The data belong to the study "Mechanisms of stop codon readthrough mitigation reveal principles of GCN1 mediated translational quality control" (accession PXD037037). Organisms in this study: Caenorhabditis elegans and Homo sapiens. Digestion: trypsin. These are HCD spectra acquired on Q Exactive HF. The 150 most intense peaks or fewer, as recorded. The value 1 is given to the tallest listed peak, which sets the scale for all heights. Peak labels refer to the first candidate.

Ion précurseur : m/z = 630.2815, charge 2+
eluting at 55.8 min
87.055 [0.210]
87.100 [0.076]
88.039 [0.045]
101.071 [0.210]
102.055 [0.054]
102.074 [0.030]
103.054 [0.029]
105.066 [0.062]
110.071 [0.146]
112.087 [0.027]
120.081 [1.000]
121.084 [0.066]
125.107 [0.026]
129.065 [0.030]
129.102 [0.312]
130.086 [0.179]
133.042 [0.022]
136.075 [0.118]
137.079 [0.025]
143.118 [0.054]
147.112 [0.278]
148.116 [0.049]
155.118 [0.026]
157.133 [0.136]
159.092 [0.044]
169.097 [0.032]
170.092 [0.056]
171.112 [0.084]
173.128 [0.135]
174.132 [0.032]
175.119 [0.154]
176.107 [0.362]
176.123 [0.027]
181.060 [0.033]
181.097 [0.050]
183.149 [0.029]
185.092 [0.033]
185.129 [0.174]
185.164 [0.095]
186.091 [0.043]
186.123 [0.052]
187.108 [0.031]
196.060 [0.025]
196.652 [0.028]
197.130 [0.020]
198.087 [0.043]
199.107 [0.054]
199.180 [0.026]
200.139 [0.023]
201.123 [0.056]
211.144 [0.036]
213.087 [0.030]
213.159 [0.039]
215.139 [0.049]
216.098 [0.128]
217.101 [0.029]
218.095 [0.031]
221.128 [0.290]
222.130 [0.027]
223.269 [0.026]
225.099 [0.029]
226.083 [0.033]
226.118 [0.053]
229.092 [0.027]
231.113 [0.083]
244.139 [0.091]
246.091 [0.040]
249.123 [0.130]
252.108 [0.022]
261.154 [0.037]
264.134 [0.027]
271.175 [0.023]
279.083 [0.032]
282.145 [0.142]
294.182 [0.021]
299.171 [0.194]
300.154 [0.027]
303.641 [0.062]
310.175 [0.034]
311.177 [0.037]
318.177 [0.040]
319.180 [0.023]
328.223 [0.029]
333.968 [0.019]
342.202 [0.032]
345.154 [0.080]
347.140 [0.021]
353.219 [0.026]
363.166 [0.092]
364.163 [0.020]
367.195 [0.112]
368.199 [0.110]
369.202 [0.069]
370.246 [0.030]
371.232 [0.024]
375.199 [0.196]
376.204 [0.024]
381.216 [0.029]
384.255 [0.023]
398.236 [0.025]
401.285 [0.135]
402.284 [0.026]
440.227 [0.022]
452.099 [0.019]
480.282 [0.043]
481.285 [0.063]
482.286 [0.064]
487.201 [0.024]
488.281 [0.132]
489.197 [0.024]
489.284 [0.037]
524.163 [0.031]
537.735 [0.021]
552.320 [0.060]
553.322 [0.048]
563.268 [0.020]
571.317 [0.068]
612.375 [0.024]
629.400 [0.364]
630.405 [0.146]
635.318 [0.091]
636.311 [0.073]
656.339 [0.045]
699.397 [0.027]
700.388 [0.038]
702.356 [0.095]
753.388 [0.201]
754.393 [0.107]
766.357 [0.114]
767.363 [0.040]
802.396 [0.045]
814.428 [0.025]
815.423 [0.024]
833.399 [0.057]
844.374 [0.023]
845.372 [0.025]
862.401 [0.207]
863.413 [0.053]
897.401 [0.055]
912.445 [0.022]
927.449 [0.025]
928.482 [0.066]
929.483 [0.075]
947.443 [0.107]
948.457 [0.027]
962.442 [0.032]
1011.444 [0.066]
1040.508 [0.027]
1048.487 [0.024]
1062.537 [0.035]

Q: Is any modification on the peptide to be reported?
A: The answer is yes: oxidation on M6.

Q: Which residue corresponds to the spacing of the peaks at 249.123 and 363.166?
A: They sit 114.043 apart, and that matches asparagine (N) (residue mass 114.043).

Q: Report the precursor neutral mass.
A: The neutral mass is 1258.548 Da, from (m/z − 1.00728) × 2.

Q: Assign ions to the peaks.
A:
y1 +K	147.112
y2 +N	261.154
y3 +G	318.177
y4 +G	375.199
y5 +I	488.281
y6 +M(ox)	635.318
y7 +M	766.357
y8 +M	897.401
y9 +N	1011.444
b2 +FT	249.123
b3 +N	363.166
y1-H2O	129.102
y1-NH3	130.086
y6-CH4SO	571.317
y7-CH4SO	702.356
y8-CH4SO	833.399
y9-CH4SO	947.443
y10-CH4SO	1048.487
b2-H2O	231.113
b3-H2O	345.154
a2	221.128
internal GGN	229.092
internal TNM	347.140
internal NMMM(ox)	524.163
imm(N)	87.055
imm(F)	120.081
imm(F) iso1	121.084
y1 iso1	148.116
a2 iso1	222.130
y4 iso1	376.204
y5 iso1	489.284
y7 iso1	767.363

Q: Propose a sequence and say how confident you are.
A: FTNMMM(ox)IGGNK [95%]

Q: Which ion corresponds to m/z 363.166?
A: The signal at m/z 363.166 is annotated b3: the first 3 residues (FTN), charge 1+.

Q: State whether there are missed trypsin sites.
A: It has none.

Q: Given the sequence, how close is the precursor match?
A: Error -1.9 ppm vs. calculated m/z 630.2827.